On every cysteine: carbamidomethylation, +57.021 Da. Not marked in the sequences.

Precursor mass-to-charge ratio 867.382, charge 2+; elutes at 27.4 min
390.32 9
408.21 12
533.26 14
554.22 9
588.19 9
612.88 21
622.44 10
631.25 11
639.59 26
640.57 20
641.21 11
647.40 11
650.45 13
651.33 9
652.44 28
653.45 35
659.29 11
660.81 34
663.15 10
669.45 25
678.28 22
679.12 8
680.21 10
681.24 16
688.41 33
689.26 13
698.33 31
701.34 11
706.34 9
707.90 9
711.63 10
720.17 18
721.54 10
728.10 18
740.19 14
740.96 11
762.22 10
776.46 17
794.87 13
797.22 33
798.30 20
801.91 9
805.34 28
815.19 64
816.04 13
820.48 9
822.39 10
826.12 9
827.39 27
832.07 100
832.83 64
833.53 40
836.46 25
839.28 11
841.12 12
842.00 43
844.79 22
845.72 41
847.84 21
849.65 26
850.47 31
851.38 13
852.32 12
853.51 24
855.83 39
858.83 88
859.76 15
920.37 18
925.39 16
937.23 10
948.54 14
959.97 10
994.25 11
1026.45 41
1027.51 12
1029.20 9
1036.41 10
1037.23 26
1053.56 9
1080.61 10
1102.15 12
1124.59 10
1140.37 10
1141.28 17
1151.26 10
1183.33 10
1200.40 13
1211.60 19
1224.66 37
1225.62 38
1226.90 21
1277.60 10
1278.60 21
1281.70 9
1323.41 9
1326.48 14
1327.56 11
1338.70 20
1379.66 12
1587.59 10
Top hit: FMEDANTQVM(ox)EFQK
Match probability: 99%
Molecular formula: C74H112N18O26S2 | Intensity explained: 16% | Cleavages seen: 9 of 13 | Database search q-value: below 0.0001 | Neutral mass: 1732.749 Da
Labelled peaks:
1026.45  y8
797.22  y6
698.33  y5
798.30  y6 13C
1211.60  y10
920.37  b8-NH3
925.39  y7
681.24  y5-NH3
1326.48  y11
533.26  y4-H2O
1027.51  y8 13C
408.21  b3
1327.56  y11 13C
1036.41  b9
680.21  a6 or y5-H2O
1140.37  y9
937.23  b8
1587.59  b13
1183.33  b10

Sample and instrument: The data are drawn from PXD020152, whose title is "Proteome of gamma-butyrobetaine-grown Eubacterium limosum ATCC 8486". Derived from Eubacterium limosum. Sample details: strain: ATCC 8486; genome: CP019962.1; material: cells; treatment: gamma-butyrobetaine as growth substrate; dose: 50 mM; medium: defined anaerobic low salt medium. Proteins were subjected to digestion with trypsin. The peptides were measured on Orbitrap Fusion. Fragment masses are of low resolution, good to about 0.5 m/z.